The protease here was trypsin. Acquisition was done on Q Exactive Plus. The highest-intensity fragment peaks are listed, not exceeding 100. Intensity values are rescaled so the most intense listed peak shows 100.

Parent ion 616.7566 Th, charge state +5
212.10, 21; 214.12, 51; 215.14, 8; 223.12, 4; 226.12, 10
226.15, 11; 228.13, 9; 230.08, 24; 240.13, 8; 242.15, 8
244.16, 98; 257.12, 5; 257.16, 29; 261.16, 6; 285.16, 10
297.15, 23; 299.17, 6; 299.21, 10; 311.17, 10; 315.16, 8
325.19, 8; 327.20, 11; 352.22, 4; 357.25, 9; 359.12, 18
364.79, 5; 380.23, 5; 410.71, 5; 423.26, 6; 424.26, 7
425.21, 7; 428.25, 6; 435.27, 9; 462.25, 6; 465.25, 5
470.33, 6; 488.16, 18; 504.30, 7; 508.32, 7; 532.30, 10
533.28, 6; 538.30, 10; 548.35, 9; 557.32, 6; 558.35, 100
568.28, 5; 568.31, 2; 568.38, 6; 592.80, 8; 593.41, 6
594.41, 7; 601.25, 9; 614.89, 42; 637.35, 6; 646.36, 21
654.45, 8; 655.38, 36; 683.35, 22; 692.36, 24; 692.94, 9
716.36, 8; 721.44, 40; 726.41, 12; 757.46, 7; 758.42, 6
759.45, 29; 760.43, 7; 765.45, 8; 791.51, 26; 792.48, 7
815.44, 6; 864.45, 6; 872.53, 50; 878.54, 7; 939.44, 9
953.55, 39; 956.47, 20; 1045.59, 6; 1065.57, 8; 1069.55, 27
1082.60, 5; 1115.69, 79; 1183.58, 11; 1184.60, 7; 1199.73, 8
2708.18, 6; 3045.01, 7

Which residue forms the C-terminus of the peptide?
Lysine [K].

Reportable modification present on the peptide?
Negative.

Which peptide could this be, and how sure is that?
- NDEELNKLLGGVTIAAGGVLPNIHAILLPK	firm

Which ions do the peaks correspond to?
y10^2+ 558.35; y2 244.16; y10 1115.69; y11^2+ 614.89; y14^2+ 721.44; b9 1069.55; y7 791.51; b13^2+ 692.36; b2 230.08; b13-H2O^2+ 683.35; int PNIHAI 646.36; int PN 212.10; b8 956.47; b3 359.12; b4 488.16; y2-H2O 226.15; int LGGV 327.20; b11 1183.58; int AGGV 285.16; y3 357.25; int IHAI 435.27; y13^2+ 692.94; int LN 228.13; b8-NH3 939.44; b5 601.25; int LPN 325.19; int TI 215.14; int GGVT 315.16; y6 654.45; int VLPN 424.26; y16^2+ 792.48; y4 470.33; int PNIH 462.25; int PNIHA 533.28; int AAGG 257.12
Likely interfering peptide: NVQTLVLQGGLAFTFLK (3+), giving b2 214.12; y4 508.32; b6 655.38; y6 726.41; y9 953.55